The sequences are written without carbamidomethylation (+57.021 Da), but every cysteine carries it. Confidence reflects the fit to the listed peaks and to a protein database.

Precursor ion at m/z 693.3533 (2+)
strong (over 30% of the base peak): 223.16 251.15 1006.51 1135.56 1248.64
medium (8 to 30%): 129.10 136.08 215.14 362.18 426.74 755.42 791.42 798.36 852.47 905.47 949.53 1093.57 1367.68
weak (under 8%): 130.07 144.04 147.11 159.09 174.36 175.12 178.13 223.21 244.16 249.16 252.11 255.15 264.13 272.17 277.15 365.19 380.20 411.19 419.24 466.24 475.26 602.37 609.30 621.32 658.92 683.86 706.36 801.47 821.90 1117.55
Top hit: HLETNGLAMFPR [0.99]
Theoretical neutral mass: 1384.6922 Da; Precursor error: -0.1 ppm; Share of listed intensity explained: 62%; Bond coverage: 9 of 11; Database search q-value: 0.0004; Observed mass: 1384.692 Da
What each peak is: 175.12 y1 | 223.16 a2 | 251.15 b2 | 255.15 y2-NH3 | 272.17 y2 | 362.18 b3-H2O | 380.20 b3 | 419.24 y3 | 621.32 y5 | 791.42 y7 | 905.47 y8 | 1006.51 y9 | 1117.55 y10-H2O | 1135.56 y10 | 1248.64 y11

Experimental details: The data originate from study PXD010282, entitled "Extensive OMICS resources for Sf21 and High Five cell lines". Organisms in this study: Spodoptera frugiperda and Trichoplusia ni. Recorded for this sample: strain: High Five; material: cells; extract: tryptic peptides, high pH reversed-phase prefractionated; method: MaxQuant Andromeda peak list, HCD FTMS. Enzyme used for proteolysis: trypsin. Multiply charged fragments may be listed at their singly charged m/z, since the data were charge-deconvoluted.